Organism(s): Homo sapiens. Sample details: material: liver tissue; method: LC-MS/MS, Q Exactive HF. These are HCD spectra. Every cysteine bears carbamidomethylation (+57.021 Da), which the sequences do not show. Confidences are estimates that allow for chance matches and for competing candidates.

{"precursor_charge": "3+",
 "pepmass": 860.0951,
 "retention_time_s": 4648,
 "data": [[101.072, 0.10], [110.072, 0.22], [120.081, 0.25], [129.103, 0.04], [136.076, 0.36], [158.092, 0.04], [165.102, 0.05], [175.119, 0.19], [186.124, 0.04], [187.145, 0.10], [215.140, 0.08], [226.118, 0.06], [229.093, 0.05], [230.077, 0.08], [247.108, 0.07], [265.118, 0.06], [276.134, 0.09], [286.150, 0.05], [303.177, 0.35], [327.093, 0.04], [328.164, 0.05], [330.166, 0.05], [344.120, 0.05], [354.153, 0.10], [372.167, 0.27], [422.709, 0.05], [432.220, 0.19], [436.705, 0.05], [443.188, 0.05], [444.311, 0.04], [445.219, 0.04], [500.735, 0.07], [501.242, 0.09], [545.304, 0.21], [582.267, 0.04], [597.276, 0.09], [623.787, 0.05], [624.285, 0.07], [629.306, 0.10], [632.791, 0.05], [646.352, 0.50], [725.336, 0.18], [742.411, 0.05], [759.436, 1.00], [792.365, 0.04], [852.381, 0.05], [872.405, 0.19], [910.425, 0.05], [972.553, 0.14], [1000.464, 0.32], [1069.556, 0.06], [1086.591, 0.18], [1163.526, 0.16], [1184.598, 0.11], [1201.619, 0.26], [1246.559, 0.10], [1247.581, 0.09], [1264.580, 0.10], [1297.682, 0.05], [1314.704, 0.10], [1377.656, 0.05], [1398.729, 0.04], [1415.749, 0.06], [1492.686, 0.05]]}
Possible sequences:
#1 SFHPQQFQYTLDNNVLTLEQR | 99%
Modified residues: none
Elemental formula: C115H172N32O36
Calculated mass: 2577.2612 Da
Precursor error: +0.9 ppm
Protein: Phytanoyl-CoA dioxygenase, peroxisomal (PHYH, O14832)
Location: 38-58
Stretches of unproven order: S1-H3, P4-Q5, N14-V15
Explained peaks: 759.436 = y6, 646.352 = y5, 136.076 = imm Y, 303.177 = y2, 1000.464 = b8, 372.167 = b3, 1201.619 = y10, 120.081 = imm F, 110.072 = imm H, 545.304 = y4, 432.220 = y3, 872.405 = b7, 175.119 = y1, 1086.591 = y9, 725.336 = b6, 1163.526 = b9, 972.553 = y8, 1184.598 = y10-NH3, 354.153 = b3-H2O, 1246.559 = b10-H2O, 187.145 = TL-CO internal, 1314.704 = y11, 101.072 = imm Q, 629.306 = PQQFQ internal, 1264.580 = b10, 597.276 = b5, 276.134 = QF internal, 501.242 = PQQF internal, 215.140 = TL internal, 230.077 = DN internal, 500.735 = b8 2+, 247.108 = YT-H2O internal, 624.285 = b10-H2O 2+ isotope, 1415.749 = y12, 226.118 = PQ internal, 1069.556 = y9-NH3, 265.118 = YT internal, 910.425 = b15 2+, 443.188 = DNNV internal, 344.120 = DNN internal, 229.093 = NN internal, 330.166 = TLD internal, 1377.656 = b11, 1492.686 = b12, 286.150 = y2-NH3, 632.791 = b10 2+, 1297.682 = y11-NH3, 742.411 = y6-NH3, 328.164 = NNV internal, 623.787 = b10-H2O 2+, 852.381 = b14-NH3 2+, 436.705 = b7 2+, 582.267 = b9 2+, 792.365 = PQQFQY internal, 1398.729 = y12-NH3, 158.092 = y1-NH3